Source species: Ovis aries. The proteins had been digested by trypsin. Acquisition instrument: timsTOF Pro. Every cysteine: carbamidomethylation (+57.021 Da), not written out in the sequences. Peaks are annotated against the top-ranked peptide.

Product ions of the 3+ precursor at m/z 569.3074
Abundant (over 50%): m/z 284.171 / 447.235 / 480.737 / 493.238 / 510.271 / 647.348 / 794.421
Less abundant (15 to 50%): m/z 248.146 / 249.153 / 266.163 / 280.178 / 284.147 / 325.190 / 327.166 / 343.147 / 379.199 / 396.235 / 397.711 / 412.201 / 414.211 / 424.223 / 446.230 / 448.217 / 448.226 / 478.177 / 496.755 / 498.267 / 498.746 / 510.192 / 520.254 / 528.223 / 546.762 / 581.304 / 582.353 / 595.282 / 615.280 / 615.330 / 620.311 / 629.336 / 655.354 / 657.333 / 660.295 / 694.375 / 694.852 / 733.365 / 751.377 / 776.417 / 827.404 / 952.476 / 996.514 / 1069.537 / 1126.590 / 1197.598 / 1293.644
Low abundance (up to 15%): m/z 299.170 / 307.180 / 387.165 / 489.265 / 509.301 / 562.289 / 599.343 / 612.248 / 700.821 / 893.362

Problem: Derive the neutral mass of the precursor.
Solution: Neutral mass = 3 × (m/z − 1.00728) = 1704.900 Da.

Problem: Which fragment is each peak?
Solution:
284.171,y2
299.170,internal NLA
379.199,b4-NH3
397.711,y6++
414.211,internal IYH
424.223,y7-H2O++
447.235,y3
509.301,b5
629.336,y5-H2O
647.348,y5
657.333,internal PNLANF
694.375,b7
776.417,y6-H2O
794.421,y6
1126.590,y9
1197.598,y10
1293.644,y11-NH3

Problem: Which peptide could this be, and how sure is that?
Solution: IAPNLANFAFSIYHK
Reliability: near certain
Not ruled out: none

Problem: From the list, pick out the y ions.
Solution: y2, y3, y5, y6, y9 and y10.

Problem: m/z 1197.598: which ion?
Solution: m/z: 1197.598 | Ion: y10 | Description: the last 10 residues (ANFAFSIYHK), charge 1+

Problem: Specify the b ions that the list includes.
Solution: b5 and b7.